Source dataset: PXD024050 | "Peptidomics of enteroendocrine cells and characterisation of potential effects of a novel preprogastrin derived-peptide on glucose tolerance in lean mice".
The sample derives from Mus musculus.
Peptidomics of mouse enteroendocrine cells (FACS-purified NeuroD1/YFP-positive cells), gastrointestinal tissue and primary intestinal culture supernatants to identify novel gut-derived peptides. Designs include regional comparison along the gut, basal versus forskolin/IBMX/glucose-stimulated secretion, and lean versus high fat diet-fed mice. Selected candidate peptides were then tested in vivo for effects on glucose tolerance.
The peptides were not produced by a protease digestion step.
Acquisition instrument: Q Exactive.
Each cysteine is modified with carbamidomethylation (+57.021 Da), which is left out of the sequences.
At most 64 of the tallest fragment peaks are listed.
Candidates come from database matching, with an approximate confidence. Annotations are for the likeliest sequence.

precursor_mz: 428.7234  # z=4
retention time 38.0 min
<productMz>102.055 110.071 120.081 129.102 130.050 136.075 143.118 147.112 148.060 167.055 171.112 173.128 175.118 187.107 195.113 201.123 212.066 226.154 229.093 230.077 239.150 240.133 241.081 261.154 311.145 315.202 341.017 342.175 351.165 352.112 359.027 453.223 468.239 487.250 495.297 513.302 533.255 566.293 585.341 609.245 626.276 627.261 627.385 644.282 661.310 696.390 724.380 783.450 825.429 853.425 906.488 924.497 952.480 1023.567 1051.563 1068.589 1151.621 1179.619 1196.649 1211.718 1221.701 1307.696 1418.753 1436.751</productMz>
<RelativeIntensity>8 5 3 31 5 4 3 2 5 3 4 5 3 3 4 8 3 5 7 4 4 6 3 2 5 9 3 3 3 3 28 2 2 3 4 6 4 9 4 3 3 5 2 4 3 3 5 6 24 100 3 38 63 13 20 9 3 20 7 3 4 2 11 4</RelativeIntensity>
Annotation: 102.055 (Imm-E), 130.050 (y1-H2O), 148.060 (y1), 468.239 (b9-NH3++), 533.255 (y4), 644.282 (y5-NH3), 661.310 (y5), 696.390 (a7), 724.380 (b7), 825.429 (a8), 853.425 (b8), 924.497 (a9), 952.480 (b9), 1023.567 (a10), 1051.563 (b10), 1151.621 (a11), 1179.619 (b11), 1307.696 (b12), 1418.753 (b13-H2O), 1436.751 (b13)
Leading candidate: GGARPREEVVQKEQE
Assignment confidence: almost certain
PTMs: none; Intensity explained: 59%; Cleavages seen: 8 of 14; Measured neutral mass: 1710.864 Da